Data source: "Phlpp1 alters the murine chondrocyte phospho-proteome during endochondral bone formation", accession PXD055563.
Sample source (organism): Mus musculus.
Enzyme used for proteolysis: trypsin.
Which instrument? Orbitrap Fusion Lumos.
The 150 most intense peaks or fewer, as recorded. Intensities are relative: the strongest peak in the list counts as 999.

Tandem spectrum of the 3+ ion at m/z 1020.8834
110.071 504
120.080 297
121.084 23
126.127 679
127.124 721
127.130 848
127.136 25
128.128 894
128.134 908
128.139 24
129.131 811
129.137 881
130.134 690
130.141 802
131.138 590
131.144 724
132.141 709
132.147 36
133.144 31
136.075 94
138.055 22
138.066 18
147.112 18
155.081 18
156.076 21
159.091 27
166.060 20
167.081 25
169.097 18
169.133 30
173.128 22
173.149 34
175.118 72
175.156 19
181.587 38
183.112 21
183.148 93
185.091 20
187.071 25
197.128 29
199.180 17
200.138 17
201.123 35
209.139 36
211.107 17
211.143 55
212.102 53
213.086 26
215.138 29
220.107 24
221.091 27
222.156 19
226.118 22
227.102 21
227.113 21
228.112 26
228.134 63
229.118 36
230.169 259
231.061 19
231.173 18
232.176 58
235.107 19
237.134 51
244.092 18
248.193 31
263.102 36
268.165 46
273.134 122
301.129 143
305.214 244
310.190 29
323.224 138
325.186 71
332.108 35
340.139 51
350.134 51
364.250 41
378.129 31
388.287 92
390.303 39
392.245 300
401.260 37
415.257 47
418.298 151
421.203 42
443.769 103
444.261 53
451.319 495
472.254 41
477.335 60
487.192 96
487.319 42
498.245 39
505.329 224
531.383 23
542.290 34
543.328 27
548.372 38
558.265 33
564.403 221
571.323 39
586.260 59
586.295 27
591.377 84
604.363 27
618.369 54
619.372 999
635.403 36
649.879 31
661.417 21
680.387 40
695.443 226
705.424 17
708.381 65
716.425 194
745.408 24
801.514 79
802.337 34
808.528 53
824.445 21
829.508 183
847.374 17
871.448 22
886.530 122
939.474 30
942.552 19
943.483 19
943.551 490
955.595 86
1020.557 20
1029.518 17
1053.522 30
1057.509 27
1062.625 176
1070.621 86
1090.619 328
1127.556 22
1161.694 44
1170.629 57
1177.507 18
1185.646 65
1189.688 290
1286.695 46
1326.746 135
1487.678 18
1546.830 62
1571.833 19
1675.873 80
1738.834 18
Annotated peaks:
451.319  y1+
564.403  y2+
695.443  y3+
808.528  y4+
955.595  y5+
1070.621  y6+
1185.646  y7+
1286.695  y8+
1571.833  y11+
392.245  b1+
505.329  b2+
619.372  b3+
716.425  b4+
829.508  b5+
886.530  b6+
943.551  b7+
1090.619  b8+
1189.688  b9+
1326.746  b10+
745.408  b11++
1546.830  b12+
1675.873  b13+
1053.522  b17++
487.319  b2-H2O+
364.250  a1+
477.335  a2+
591.377  a3+
801.514  a5+
1062.625  a8+
1161.694  a9+
173.128  VT-CO internal
183.112  VT-H2O internal
183.148  PL-CO internal
187.071  GE internal
200.138  IN-CO internal
201.123  VT internal
209.139  VH-CO internal
211.107  EV-H2O internal
211.143  PL internal
212.102  NP internal
221.091  YG internal
228.134  IN internal
229.118  EV internal
231.061  N(deam)D internal
235.107  DF-CO internal
237.134  VH internal
263.102  DF internal
268.165  PLG internal
273.134  HY-CO internal
301.129  HY internal
325.186  INP internal
332.108  TN(deam)D internal
350.134  YGE internal
378.129  N(deam)DF internal
472.254  PLGGF internal
487.192  HYGE internal
571.323  PLGGFV internal
110.071  imm H
120.080  imm F
136.075  imm Y
305.214  tag ion
126.127  reporter
127.124  reporter
127.130  reporter
127.136  reporter
128.128  reporter
128.134  reporter
128.139  reporter
129.131  reporter
129.137  reporter
130.134  reporter
130.141  reporter
131.138  reporter
131.144  reporter
132.141  reporter
132.147  reporter
133.144  reporter
121.084  imm F iso1
Sequence: (tmtpro)-SINPLGGFVHYGEVTN(deam)DFIMLK(tmtpro) (confidence 99%)
Precursor error: -0.1 ppm; Share of listed intensity explained: 86%; Bond coverage: 21 of 21; Neutral mass: 3059.628 Da